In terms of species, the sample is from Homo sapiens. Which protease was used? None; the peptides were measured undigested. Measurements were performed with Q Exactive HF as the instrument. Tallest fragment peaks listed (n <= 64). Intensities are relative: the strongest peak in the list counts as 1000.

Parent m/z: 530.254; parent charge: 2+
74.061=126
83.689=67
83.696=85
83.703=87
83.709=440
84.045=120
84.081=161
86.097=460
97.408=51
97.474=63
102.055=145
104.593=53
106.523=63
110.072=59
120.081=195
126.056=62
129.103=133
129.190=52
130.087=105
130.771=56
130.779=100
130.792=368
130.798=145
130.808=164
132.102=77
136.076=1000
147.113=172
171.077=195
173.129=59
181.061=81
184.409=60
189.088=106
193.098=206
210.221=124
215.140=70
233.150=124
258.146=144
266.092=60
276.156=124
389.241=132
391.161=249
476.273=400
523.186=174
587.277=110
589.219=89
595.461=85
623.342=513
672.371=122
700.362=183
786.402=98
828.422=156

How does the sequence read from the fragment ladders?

Given a precursor m/z of 530.254 and a charge of 2+, the neutral mass equals 1058.493 Da.

Starting from water plus a proton (19.018), the y series reads from the C-terminus:
y1 147.113: +128.095 = K
y2 276.156: +129.043 = E
y3 389.241: +113.085 = L/I
y4 476.273: +87.032 = S
y5 623.342: +147.069 = F
y6 786.402: +163.060 = Y
Gap between the last y ion and the whole peptide (MH+): 273.10 = a gap, perhaps S + W

Sequence with mass gaps: <gap 273.10>YFSLEK. Leu and Ile weigh the same, so both are written L.

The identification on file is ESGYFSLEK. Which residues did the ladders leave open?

The gap of 273.10 is ESG, calculated 273.096.
Its calculated mass is 1058.492 Da, and the precursor gives 1058.493.

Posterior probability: 99%
Peak assignments:
- 136.08: imm(Y)
- 623.34: y5+
- 86.10: imm(L/I)
- 476.27: y4+
- 120.08: imm(F)
- 147.11: y1+
- 84.08: imm(K-NH3)
- 102.06: a1+
- 258.15: y2-H2O+
- 129.10: y1-H2O+
- 389.24: y3+
- 276.16: y2+
- 84.05: imm(E-H2O)
- 189.09: a2+
- 130.09: y1-NH3+
- 786.40: y6+